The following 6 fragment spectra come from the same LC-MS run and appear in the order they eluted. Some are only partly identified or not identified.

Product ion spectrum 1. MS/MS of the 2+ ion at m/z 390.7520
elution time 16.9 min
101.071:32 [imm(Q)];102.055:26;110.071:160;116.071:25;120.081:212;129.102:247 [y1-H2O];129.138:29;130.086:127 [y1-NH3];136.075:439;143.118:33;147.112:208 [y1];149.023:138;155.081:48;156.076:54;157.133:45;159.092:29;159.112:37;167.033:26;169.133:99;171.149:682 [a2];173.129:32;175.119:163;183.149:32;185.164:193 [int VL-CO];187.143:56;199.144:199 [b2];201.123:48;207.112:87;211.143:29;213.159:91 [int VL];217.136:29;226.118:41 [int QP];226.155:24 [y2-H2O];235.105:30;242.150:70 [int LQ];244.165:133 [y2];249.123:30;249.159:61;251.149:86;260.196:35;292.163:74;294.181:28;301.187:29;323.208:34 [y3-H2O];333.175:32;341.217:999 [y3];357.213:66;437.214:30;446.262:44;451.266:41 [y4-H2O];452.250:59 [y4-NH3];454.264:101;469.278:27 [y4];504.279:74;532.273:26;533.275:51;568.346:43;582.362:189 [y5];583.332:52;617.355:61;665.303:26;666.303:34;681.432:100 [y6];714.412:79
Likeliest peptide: VVLQPPK
Confidence in the match: 98%
Other possibilities: none close

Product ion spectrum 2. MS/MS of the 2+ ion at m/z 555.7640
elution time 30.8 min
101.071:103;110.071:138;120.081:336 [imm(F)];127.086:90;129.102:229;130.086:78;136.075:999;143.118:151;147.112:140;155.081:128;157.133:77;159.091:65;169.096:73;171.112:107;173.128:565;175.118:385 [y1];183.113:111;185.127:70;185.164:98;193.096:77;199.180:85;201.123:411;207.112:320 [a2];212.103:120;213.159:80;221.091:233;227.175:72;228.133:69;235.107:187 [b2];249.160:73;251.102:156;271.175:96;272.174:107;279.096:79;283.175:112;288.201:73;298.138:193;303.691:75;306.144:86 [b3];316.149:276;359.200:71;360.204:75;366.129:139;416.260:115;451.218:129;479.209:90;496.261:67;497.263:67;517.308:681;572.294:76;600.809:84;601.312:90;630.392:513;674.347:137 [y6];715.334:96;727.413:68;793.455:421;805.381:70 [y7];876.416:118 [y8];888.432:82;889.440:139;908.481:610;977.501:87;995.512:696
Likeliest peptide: SFAMGELEAR
Confidence in the match: 45%
Other possibilities: none close

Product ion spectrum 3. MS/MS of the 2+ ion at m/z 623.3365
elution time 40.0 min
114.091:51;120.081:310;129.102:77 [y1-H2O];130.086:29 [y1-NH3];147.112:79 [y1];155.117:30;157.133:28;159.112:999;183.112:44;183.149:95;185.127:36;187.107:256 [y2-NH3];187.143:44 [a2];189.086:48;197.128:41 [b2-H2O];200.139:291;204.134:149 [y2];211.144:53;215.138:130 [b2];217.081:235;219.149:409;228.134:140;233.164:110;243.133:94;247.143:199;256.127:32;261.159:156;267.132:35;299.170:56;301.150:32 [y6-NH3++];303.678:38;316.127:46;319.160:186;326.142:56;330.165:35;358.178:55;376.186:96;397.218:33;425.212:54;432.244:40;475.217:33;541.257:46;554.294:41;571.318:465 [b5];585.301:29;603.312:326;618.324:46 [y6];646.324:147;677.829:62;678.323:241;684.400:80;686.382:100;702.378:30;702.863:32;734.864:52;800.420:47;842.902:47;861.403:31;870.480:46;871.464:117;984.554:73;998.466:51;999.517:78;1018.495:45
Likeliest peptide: TLGIWGM(ox)PGIGK
Confidence in the match: 50%
Other possibilities: none close
Probably mixed in: NIANMVPPFDK, charge 2, m/z 623.32; its peaks: b2 228.134, b3 299.170, y5 603.312, y6 702.378, y9 1018.495

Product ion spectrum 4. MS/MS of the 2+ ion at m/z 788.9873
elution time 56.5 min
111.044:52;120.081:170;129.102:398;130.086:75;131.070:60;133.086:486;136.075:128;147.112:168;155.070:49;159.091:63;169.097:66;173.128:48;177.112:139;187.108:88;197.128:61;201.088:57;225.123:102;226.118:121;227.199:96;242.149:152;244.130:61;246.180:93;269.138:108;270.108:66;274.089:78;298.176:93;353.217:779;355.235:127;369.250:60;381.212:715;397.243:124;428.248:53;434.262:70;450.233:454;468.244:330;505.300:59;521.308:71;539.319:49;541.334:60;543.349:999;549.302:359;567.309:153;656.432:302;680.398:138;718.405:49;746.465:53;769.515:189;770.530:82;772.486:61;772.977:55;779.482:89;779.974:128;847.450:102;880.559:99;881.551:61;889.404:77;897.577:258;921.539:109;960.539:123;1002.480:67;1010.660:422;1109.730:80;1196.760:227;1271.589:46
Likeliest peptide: no reliable match

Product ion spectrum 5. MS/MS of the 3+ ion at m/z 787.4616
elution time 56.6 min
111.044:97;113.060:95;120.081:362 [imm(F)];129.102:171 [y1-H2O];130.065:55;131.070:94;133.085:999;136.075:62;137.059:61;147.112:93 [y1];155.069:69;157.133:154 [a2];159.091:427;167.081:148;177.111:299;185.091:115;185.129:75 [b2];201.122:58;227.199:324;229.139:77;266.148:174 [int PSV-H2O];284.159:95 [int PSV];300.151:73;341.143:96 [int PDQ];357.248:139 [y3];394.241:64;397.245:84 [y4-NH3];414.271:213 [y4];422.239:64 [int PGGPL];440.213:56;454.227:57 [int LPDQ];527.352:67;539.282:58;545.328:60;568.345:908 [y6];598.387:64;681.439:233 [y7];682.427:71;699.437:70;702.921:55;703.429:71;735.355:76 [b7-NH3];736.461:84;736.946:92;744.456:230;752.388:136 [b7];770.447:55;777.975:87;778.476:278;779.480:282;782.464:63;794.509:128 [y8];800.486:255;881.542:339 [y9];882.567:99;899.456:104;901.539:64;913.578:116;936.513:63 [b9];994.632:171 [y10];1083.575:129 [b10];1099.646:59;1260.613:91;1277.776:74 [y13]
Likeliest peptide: ALPDQLNLAFPSVLSLIPGGPLK
Confidence in the match: 99%
Other possibilities: none close

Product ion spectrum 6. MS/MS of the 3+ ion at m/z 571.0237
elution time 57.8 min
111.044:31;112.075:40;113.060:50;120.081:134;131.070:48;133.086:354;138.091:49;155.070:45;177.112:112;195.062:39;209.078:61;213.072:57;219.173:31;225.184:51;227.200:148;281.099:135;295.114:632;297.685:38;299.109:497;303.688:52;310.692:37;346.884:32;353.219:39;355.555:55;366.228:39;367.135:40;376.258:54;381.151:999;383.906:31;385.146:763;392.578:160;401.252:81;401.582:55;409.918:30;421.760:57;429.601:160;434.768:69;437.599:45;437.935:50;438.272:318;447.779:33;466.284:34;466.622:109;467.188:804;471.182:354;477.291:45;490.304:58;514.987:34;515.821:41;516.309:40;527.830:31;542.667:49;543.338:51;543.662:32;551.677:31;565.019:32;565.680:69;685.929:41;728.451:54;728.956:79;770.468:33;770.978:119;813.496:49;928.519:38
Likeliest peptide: unknown

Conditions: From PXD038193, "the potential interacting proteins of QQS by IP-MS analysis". The biological material was derived from Arabidopsis thaliana. Sample conditions: material: anthers; time: flower stage 12-15; genotype: QQS overexpression (35S:QQS-Flag); extract: anti-FLAG immunoprecipitation. Digested with trypsin. Acquired on LTQ with HCD.